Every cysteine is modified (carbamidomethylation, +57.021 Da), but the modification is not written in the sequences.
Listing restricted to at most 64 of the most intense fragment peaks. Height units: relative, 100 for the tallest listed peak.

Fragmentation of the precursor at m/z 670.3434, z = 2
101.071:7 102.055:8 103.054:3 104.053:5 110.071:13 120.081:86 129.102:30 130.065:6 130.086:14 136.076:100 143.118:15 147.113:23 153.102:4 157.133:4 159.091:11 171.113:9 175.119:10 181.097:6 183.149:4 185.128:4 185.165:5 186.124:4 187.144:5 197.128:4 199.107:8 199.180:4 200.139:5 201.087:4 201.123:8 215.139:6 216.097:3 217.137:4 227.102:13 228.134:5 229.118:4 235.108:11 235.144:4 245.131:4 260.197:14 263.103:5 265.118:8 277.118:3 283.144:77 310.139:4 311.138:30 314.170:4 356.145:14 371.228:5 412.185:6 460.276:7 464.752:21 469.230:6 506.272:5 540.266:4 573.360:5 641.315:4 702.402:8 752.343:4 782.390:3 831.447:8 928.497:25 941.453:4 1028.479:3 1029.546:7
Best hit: FYTPEELAEIK
Probability correct: 99%
Could also be: nothing close
PTMs: none
Chemical formula: C63H94N12O20
Calculated monoisotopic mass: 1338.6707 Da
Error: +1.1 ppm
Cleavages seen: 8 of 10
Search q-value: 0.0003
Observed mass: 1338.672 Da
Ions assigned:
y1 +K: 147.11
y2 +I: 260.20
y4 +AE: 460.28
y5 +L: 573.36
y6 +E: 702.40
y7 +E: 831.45
y8 +P: 928.50
y8++: 464.75
y9 +T: 1029.55
b2 +FY: 311.14
b3 +T: 412.19
y1-H2O: 129.10
y1-NH3: 130.09
y3-H2O: 371.23
y9-H2O++: 506.27
a2: 283.14
internal-LA-CO: 157.13
internal-TP-CO: 171.11
internal-TP-H2O: 181.10
internal-LA: 185.13
internal-TP: 199.11
internal-AE: 201.09
internal-PE: 227.10
internal-YT: 265.12
internal-ELA: 314.17
internal-PEE: 356.15
internal-PEEL: 469.23
internal-PEELA: 540.27
imm(E): 102.06
imm(F): 120.08
imm(Y): 136.08

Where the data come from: The peptides result from digestion with trypsin. The fragmentation method was HCD, and the measurements were made on Q Exactive.